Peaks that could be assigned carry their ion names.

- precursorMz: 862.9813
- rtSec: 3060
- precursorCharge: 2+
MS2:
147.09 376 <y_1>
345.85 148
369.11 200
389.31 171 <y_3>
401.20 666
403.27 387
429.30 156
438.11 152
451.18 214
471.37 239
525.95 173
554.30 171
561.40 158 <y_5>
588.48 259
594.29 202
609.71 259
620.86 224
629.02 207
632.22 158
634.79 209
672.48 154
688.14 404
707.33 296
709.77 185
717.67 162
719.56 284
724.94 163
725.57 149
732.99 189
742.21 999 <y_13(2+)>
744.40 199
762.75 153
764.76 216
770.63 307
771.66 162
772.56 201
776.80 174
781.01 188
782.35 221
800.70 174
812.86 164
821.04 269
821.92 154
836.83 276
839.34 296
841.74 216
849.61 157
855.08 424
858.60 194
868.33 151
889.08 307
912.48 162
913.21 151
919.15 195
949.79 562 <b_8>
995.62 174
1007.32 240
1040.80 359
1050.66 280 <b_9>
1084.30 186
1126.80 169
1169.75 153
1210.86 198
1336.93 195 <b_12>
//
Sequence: LEVRQPILTNGDLEK (0.95)
Elemental formula: C75H129N21O25
Calculated mass: 1723.9468 Da
Backbone bonds with an ion: 6 of 14
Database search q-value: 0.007
Precursor neutral mass: 1723.948 Da

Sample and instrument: Sample source (organism): Methylorubrum extorquens PA1. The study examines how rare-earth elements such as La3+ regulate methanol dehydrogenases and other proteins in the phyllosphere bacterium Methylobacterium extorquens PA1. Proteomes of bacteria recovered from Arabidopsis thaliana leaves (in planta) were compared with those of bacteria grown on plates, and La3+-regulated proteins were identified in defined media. Experimental condition: strain: PA1; material: bacterial cells. Proteins were cut into peptides with trypsin. Spectra were acquired by HCD fragmentation; the instrument was Orbitrap Fusion. Fragment m/z values are accurate only to about 0.5.